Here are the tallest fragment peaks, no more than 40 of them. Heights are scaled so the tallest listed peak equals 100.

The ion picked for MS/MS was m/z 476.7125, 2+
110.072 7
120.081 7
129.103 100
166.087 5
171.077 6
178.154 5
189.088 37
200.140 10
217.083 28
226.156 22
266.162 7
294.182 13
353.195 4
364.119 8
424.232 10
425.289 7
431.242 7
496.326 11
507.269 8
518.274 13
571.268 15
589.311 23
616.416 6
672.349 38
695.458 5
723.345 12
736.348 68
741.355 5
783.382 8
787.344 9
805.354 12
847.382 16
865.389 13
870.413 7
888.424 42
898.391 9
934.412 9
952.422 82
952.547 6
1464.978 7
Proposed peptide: SEM(+15.99)ASHKF 99%
Modifications: oxidation on M3; Molecular formula: C40H61N11O14S; Calculated monoisotopic mass: 951.4120 Da; Mass error: -1.6 ppm; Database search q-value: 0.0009; Source protein: 3',5'-cyclic-AMP phosphodiesterase 4A (PDE4A, P27815); Species: Homo sapiens; Neutral mass: 951.410 Da; Order taken from the database: none
Fragment annotation: 952.422 [prec]; 736.348 [y6]; 672.349 [y6-CH4SO]; 189.088 [a2]; 217.083 [b2]; 589.311 [y5]; 847.382 [y7-H2O]; 865.389 [y7]; 518.274 [y4]; 294.182 [y2]; 723.345 [b7-CH4SO]; 424.232 [ASHK internal]; 787.344 [b7]; 364.119 [b3]; 431.242 [y3]; 120.081 [imm(F)]; 110.072 [imm(H)]; 166.087 [y1]; 353.195 [SHK internal]

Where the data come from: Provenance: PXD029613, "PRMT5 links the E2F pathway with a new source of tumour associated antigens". Species sampled: Homo sapiens. Conditions of this sample: strain: HCT116; material: colon cancer cells. The peptides were not produced by a protease digestion step. Measured on Orbitrap Fusion Lumos.